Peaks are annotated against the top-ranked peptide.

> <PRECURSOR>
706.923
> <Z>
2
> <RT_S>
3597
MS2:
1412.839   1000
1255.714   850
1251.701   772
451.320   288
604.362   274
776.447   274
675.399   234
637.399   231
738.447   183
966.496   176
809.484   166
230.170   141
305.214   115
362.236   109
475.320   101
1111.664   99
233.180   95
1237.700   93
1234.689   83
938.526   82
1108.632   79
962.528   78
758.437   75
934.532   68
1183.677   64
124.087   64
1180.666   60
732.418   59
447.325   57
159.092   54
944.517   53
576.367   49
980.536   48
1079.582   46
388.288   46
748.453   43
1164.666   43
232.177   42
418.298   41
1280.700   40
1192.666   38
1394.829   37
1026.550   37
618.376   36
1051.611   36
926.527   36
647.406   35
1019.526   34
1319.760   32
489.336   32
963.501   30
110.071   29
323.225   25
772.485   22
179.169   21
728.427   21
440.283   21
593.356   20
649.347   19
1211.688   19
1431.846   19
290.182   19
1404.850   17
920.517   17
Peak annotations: {"451.320": "y(1) +K[+304.2071]", "637.399": "y(2) +W", "738.447": "y(3) +T", "809.484": "y(4) +A", "938.526": "y(5) +E", "1051.611": "y(6) +L", "362.236": "b(1) +[+304.2071]-G", "475.320": "b(2) +L", "604.362": "b(3) +E", "675.399": "b(4) +A", "776.447": "b(5) +T", "962.528": "b(6) +W", "920.517": "y(5)-H2O", "758.437": "b(5)-H2O", "944.517": "b(6)-H2O", "447.325": "a(2)", "576.367": "a(3)", "647.406": "a(4)", "748.453": "a(5)", "934.532": "a(6)", "1412.839": "parent", "159.092": "immonium W", "305.214": "whole tag"}
Top hit: [+304.2071]-GLEATWK[+304.2071] (near certain)
Modifications: a TMTpro tag on the N-terminus and a TMTpro tag on K7
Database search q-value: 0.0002
Taxon: Rattus norvegicus
Neutral mass: 1411.831 Da
Order not shown by the fragments: none

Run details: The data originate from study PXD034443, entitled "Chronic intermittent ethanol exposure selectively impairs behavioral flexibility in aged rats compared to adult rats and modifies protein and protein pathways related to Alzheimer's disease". Derived from Rattus norvegicus. Sample conditions: material: hippocampus; time: aged (70 weeks old at start); tmt mix: ethanol gavage and water gavage rats; fraction: 8. Digestion: trypsin. Recorded on Q Exactive HF.